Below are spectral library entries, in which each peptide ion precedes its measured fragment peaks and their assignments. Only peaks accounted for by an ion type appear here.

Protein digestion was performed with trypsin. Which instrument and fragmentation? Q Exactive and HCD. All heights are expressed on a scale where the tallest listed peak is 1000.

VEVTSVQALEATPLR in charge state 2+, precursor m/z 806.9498
229.12,1000 = b2
173.09,698 = internal AT
998.56,697 = y9
201.12,521 = a2
870.50,455 = y8
1184.66,370 = y11
1285.71,362 = y12
385.25,358 = y3
799.46,358 = y7
686.38,286 = y6
1097.63,277 = y10
557.34,267 = y5
498.26,241 = b5-18
145.10,210 = internal AT-28
328.19,204 = b3
486.30,187 = y4
270.14,184 = internal ATP
981.54,181 = y9-17
175.12,147 = y1
597.33,120 = b6-18
368.23,86 = y3-17
399.19,84 = internal EATP
980.55,79 = y9-18
Confidence in the match: confident, 99%

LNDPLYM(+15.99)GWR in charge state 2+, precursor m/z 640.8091
228.13,1000 = b2
874.45,934 = y7-64
938.46,445 = y7
728.32,344 = y5
469.73,274 = y7^2+
664.32,273 = y5-64
136.08,247 = Imm-Y
989.48,217 = y8-64
211.11,207 = b2-17
777.40,205 = y6-64
565.25,203 = y4
841.40,197 = y6
175.12,176 = y1
200.14,169 = a2
343.16,162 = b3
501.26,155 = y4-64
326.13,127 = b3-17
418.22,104 = y3
1053.47,93 = y8
423.18,85 = b4-17
159.09,63 = Imm-W
Confidence in the match: confident, 99%

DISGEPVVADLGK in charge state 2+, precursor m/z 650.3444
201.12,1000 = a2
798.47,410 = y8
229.12,227 = b2
1071.57,133 = y11
482.26,127 = internal PVVAD
274.10,127 = internal SGE
503.28,125 = y5
602.35,121 = y6
197.13,116 = internal PV
147.11,103 = y1
145.06,99 = internal SG
432.25,97 = y4
169.13,93 = internal PV-28
317.22,89 = y3
129.10,86 = y1-18
171.11,83 = internal VA
399.74,79 = y8^2+
187.07,79 = internal GE
984.53,74 = y10
204.13,72 = y2
300.16,70 = internal ADL
296.20,51 = internal PVV
286.14,47 = internal VAD
355.16,47 = b4-18
143.12,43 = internal VA-28
701.41,43 = y7
130.09,43 = y1-17
316.15,41 = b3
373.17,31 = b4
Confidence in the match: confident, 99%

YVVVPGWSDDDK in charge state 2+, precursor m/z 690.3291
263.14,1000 = b2
919.38,741 = y8
235.14,686 = a2
136.08,458 = Imm-Y
362.21,379 = b3
579.22,136 = y5
171.15,124 = internal VV-28
129.10,117 = y1-18
658.24,115 = internal PGWSDD
460.19,108 = y8^2+
159.09,101 = Imm-W
543.22,95 = internal PGWSD
1018.44,91 = y9
901.36,90 = y8-18
822.32,87 = y7
262.14,73 = y2
765.30,62 = y6
147.11,60 = y1
492.19,56 = y4
155.08,43 = internal PG
199.14,43 = internal VV
130.09,42 = y1-17
377.17,37 = y3
Confidence in the match: confident, 99%